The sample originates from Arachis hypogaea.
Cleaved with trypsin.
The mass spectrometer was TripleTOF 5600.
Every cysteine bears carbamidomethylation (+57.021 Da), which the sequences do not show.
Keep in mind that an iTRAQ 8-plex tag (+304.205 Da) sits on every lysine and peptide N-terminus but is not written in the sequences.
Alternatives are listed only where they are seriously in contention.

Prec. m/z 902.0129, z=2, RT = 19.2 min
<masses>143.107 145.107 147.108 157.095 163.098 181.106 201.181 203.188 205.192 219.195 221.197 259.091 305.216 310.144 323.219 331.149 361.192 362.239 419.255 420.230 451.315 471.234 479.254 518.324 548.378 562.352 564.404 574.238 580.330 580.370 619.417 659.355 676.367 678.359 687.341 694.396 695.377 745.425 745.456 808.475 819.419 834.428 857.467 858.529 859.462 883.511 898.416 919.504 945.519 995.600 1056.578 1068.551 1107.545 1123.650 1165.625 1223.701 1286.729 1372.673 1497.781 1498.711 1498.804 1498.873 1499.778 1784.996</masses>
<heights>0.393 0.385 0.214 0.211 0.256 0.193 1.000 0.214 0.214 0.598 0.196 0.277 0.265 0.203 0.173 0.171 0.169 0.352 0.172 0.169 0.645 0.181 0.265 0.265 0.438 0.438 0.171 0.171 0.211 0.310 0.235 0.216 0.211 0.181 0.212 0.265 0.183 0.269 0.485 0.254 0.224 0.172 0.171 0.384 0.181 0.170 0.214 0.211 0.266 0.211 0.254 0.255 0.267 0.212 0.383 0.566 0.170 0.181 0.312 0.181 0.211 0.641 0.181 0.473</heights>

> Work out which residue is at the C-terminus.
K (lysine).

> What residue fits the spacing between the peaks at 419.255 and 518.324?
Gap 99.069: valine (V), residue mass 99.068.

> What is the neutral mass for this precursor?
1802.011 Da, from (m/z − 1.00728) × 2.

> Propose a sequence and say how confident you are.
GGVLNIHIDEK
Confidence: 99%

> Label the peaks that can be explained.
y1: 451.315
b9: 1223.701
b5: 745.456
y2-18: 562.352
b6: 858.529
b1: 362.239
y2: 580.370
y5: 945.519
whole tag: 305.216
int IHID: 479.254
b3: 518.324
y4: 808.475
b7: 995.600
y3: 695.377
y3-17: 678.359
b2: 419.255

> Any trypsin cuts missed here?
No missed sites.

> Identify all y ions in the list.
y1, y2, y3, y4 and y5.

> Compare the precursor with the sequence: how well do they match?
Against the calculated m/z of 902.0329, the error is -22.1 ppm.